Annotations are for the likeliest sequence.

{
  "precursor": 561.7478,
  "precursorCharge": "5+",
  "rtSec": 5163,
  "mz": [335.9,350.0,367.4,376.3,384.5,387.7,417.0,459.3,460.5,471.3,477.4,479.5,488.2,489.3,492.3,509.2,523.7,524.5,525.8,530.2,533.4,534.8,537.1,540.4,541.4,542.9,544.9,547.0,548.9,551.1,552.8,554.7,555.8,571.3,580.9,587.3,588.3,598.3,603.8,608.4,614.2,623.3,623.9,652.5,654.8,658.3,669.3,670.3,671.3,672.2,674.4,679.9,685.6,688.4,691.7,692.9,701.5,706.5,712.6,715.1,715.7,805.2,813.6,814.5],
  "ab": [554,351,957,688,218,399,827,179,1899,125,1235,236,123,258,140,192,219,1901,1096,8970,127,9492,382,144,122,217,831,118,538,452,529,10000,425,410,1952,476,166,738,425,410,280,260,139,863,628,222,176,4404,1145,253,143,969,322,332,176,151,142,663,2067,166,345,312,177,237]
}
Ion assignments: 376.3 (y1 +K[TMT6plex]), 367.4 (y2²⁺ +K[TMT6plex]), 417.0 (y3²⁺ +V), 460.5 (y4²⁺ +S), 524.5 (y5²⁺ +Q), 580.9 (y6²⁺ +I), 712.6 (y16³⁺), 571.3 (b3 +[TMT6plex]-VEL), 670.3 (b4 +V), 652.5 (b4-H2O), 671.3 (b4+i)
Sequence: [TMT6plex]-VELVPPTPAEIPTAIQSVK[TMT6plex]K[TMT6plex]
Certainty: 0.98
Chemical formula: C121[13C]12H225N26[15N]3O35
Calculated mass: 2803.7032 Da
Error: -0.2 ppm
Share of listed intensity explained: 27%
Source protein: ATP synthase F(0) complex subunit g, mitochondrial (Atp5mg, Q9CPQ8)
Residues: 36-55
Organism: Mus musculus
Neutral mass: 2803.703 Da

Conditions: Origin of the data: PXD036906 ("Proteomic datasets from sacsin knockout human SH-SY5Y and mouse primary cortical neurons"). In terms of species, the sample is from Mus musculus. Enzymatic digestion was performed using trypsin. Fragmentation = CID. Fragment tolerance: 0.5 m/z.